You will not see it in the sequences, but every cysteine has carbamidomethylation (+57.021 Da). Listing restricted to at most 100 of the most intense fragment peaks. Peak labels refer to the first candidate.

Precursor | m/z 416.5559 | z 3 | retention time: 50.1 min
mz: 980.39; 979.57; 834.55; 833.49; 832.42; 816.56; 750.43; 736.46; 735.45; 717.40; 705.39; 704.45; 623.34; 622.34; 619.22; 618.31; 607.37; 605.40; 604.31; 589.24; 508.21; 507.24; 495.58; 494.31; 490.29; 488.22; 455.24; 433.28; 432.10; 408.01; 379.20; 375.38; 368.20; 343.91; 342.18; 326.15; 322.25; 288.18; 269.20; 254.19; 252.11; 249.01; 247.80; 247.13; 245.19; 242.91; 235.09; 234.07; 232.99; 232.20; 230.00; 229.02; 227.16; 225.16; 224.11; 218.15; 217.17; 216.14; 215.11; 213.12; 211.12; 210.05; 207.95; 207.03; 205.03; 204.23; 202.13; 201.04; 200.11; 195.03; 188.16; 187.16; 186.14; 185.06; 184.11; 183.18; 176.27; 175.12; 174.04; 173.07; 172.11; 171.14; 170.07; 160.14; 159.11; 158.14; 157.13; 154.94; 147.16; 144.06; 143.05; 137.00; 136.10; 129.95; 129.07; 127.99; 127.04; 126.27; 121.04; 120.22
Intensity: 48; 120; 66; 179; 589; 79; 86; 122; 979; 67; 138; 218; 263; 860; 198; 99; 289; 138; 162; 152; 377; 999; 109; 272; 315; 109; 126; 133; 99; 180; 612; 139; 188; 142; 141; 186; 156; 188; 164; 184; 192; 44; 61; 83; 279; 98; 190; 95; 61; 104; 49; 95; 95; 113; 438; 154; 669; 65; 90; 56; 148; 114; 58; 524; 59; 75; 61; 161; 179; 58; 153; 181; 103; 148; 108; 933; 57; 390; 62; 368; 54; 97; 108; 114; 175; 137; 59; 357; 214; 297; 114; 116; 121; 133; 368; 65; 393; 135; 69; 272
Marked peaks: y_1 +K (147.16) | y_4 +GFR (507.24) | y_4(2+) (254.19) | y_5 +D (622.34) | y_6 +L (735.45) | y_6(2+) (368.20) | y_7 +P (832.42) | y_8 +F (979.57) | y_8(2+) (490.29) | b_2 +NG (172.11) | b_3 +P (269.20) | y_1-H2O (129.07) | y_3-NH3 (433.28) | y_6-H2O (717.40) | b_3-NH3 (252.11) | a_2 (144.06) | imm(F) (120.22) | y_4 isotope (508.21) | y_5 isotope (623.34) | y_6 isotope (736.46) | y_7 isotope (833.49) | y_8 isotope (980.39)
Top candidate: NGPFPLDGFRK (high, 99%)
Modifications: none
Chemical formula: C58H86N16O15
Theoretical neutral mass: 1246.6459 Da
Cleavages seen: 7 of 10
Protein: Short-chain dehydrogenase/reductase SDR (MSMEI_5049, I7FRR6)
Residues: 95-105
Species: Mycolicibacterium smegmatis
Neutral mass: 1246.646 Da

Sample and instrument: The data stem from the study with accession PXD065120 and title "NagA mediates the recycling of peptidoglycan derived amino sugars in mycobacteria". Sample organism: Mycolicibacterium smegmatis. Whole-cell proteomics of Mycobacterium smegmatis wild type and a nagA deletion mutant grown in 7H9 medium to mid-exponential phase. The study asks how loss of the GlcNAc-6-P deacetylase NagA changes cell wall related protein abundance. Recorded for this sample: material: whole cells; medium: Middlebrook 7H9; time: mid-exponential phase (OD600 0.8); genotype: nagA deletion mutant. The sample was digested using trypsin. Analysis was carried out on Orbitrap Fusion. The fragment scans are low resolution (about ±0.5 m/z).